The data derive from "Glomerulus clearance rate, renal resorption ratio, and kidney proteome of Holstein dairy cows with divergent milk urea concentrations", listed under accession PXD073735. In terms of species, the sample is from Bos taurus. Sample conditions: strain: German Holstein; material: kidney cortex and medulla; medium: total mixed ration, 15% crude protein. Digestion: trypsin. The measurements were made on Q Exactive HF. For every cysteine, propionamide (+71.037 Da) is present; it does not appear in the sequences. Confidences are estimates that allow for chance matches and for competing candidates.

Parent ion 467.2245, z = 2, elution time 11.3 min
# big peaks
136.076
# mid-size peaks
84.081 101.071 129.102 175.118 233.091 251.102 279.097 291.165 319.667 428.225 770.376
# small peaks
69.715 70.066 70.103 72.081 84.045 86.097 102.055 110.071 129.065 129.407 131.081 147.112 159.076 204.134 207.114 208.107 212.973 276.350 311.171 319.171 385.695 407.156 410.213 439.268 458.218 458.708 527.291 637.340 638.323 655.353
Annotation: 72.08 (Imm-V), 84.05 (Imm-Q-NH3), 84.08 (Imm-K-NH3), 101.07 (Imm-Q), 110.07 (Imm-H), 129.10 (y1-H2O), 136.08 (Imm-Y), 147.11 (y1), 204.13 (y2), 251.10 (a2), 279.10 (b2), 291.17 (y3), 319.17 (y6-H2O++), 319.67 (y6-NH3++), 385.70 (y7++), 407.16 (b3), 410.21 (y4-H2O), 428.23 (y4), 458.22 (precursor-H2O++), 458.71 (precursor-NH3++), 527.29 (y5), 637.34 (y6-H2O), 638.32 (y6-NH3), 655.35 (y6), 770.38 (y7)
Peptide: YDQVHSGK
ID confidence: high
Other possibilities: none in contention
Mods: none; Matched intensity: 79%; Cleavages seen: 7 of 7; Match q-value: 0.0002; From protein: Peroxisomal acyl-coenzyme A oxidase 1 (ACOX1, Q3SZP5); Residues: 439-446; Taxon: Bos taurus